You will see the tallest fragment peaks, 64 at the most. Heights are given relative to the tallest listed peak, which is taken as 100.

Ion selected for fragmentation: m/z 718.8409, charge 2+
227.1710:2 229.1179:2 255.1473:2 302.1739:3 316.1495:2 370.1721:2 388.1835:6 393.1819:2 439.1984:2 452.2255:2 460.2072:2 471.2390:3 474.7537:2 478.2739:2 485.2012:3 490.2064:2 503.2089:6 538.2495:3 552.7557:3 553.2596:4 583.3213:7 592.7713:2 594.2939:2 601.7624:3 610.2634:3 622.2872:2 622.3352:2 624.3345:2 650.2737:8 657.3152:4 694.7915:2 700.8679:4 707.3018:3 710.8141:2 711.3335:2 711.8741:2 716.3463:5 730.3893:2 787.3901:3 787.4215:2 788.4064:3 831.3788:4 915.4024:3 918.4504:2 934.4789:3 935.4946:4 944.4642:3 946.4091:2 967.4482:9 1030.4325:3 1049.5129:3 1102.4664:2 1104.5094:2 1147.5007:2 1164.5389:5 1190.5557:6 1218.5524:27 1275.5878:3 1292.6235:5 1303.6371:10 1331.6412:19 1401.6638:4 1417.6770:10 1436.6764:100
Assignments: 1436.6764 (parent+); 1218.5524 (b11+); 1331.6412 (b12+); 1303.6371 (a12+); 967.4482 (b9+); 650.2737 (b6+); 583.3213 (y5+); 388.1835 (b4+); 1190.5557 (a11+); 503.2089 (b5+); 1292.6235 (y11+); 1164.5389 (y10+); 657.3152 (b12-H2O++); 553.2596 (b10++ isotope); 707.3018 (b7+); 1275.5878 (y11-NH3+); 552.7557 (b10++); 485.2012 (b5-H2O+); 1049.5129 (y9+); 934.4789 (y8+); 478.2739 (int. IHNL); 730.3893 (y6+); 787.4215 (y7+); 622.2872 (a6+); 1147.5007 (y10-NH3+); 255.1473 (b3-H2O+); 370.1721 (b4-H2O+); 452.2255 (y4-H2O+); 316.1495 (y3-NH3+); 1104.5094 (b10+)
Suggested sequence: GSKDDFGFIHNLS
How sure: confident
Close rivals: none
Modifications: none
Elemental formula: C64H93N17O21
Monoisotopic mass: 1435.6732 Da
Mass error: -4.1 ppm
Matched intensity: 74%
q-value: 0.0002
Protein: TonB-dependent outer membrane receptor ChvT (chvT, A0A0H3CCA6)
Residues: 500-512
Precursor neutral mass: 1435.667 Da
Peptide ends: one end was not made by the enzyme

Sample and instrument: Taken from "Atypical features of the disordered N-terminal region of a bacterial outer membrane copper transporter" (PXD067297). Organism: Caulobacter vibrioides NA1000. Caulobacter vibrioides strains with mutated or truncated PcoB (outer membrane copper transporter) and PcoA were compared by proteomics of periplasmic/outer membrane fractions. The study asks how the PcoB N-terminal domain affects PcoA and PcoB abundance and stability. The sample: strain: NA1000; medium: PYE. Proteolysis was carried out with trypsin. Instrument used: timsTOF Pro.